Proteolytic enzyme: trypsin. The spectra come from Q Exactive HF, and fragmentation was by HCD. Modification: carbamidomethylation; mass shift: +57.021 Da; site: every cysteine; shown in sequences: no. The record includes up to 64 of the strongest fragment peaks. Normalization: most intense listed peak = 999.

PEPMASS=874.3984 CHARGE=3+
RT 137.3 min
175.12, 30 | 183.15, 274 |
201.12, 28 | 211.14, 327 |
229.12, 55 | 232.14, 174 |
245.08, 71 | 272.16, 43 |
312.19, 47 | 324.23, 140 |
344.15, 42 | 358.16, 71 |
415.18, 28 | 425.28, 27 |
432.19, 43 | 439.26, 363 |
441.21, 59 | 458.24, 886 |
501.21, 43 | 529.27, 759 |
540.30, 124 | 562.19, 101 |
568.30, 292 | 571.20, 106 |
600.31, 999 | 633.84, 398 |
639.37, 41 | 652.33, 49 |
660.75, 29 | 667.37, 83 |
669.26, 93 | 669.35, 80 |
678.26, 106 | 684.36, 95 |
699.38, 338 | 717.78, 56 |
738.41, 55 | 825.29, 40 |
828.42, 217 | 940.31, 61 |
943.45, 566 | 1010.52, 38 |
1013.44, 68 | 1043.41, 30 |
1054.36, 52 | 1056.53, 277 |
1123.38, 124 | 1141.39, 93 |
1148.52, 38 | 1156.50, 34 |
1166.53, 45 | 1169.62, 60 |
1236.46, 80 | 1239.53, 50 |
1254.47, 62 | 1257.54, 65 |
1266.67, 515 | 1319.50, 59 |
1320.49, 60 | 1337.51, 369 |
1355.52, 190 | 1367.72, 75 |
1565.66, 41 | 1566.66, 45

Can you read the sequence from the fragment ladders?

The precursor ion (m/z 874.3984, charge 3+) has a neutral mass of 2620.173 Da.

y ladder from the C-terminus, baseline water + proton = 19.018:
y1 175.12: +156.10 = R
y2 232.14: +57.02 = G
y4 458.24: +226.10 = a gap, perhaps E + P
y5 529.27: +71.03 = A
y6 600.31: +71.04 = A
y7 699.38: +99.07 = V
y8 828.42: +129.04 = E
y9 943.45: +115.03 = D
y10 1056.53: +113.08 = L/I
y11 1169.62: +113.09 = L/I
y12 1266.67: +97.05 = P
y13 1367.72: +101.05 = T
Going from the last y ion to the whole peptide (MH+): 1253.46 = a gap of unknown composition

b series, N-terminal residue first, counted from a proton (1.007):
b(n) 272.16: +271.15 = a gap of unknown composition
b(n) 432.19: +160.03 = C(+57.02)
b(n) 825.29: +393.10 = a gap of unknown composition
b(n) 940.31: +115.02 = D
b(n) 1054.36: +114.05 = N
b(n) 1141.39: +87.03 = S
b(n) 1254.47: +113.08 = L/I
b(n) 1355.52: +101.05 = T
b(n) 1565.66: +210.14 = a gap, perhaps L/I + P

Combined: [271.15]C[393.10]DNSLTPLLDEVAA[226.10]GR. These steps give only the mass of each gap. L is written for L/I.

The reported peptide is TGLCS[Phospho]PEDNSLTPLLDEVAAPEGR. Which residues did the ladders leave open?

271.15 = TGL (calculated 271.153)
393.10 = S[Phospho]PE (calculated 393.094)
226.10 = PE (calculated 226.095)
Total: 2620.173 Da calculated, 2620.173 Da from the precursor.

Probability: 0.99
Fragment annotation: 175.12 y_1, 232.14 y_2, 458.24 y_4, 529.27 y_5, 600.31 y_6, 699.38 y_7, 828.42 y_8, 943.45 y_9, 1056.53 y_10, 1169.62 y_11, 1266.67 y_12, 633.84 y_12^2+, 1367.72 y_13, 684.36 y_13^2+, 272.16 b_3, 432.19 b_4, 825.29 b_7, 940.31 b_8, 1054.36 b_9, 1141.39 b_10, 1254.47 b_11, 1355.52 b_12, 1565.66 b_14, 441.21 y_4-NH3, 501.21 b_5-H3PO4, 1043.41 b_10-H3PO4, 1123.38 b_10-H2O, 1156.50 b_11-H3PO4, 1236.46 b_11-H2O, 1257.54 b_12-H3PO4, 1337.51 b_12-H2O, 183.15 internal-PL-CO, 201.12 internal-SL, 211.14 internal-PL, 229.12 internal-LD, 245.08 internal-ED, 312.19 internal-LTP, 324.23 internal-PLL, 344.15 internal-DEV, 358.16 internal-LDE, 415.18 internal-DEVA, 425.28 internal-LTPL, 439.26 internal-PLLD, 568.30 internal-PLLDE, 667.37 internal-PLLDEV, 1566.66 b_14 isotope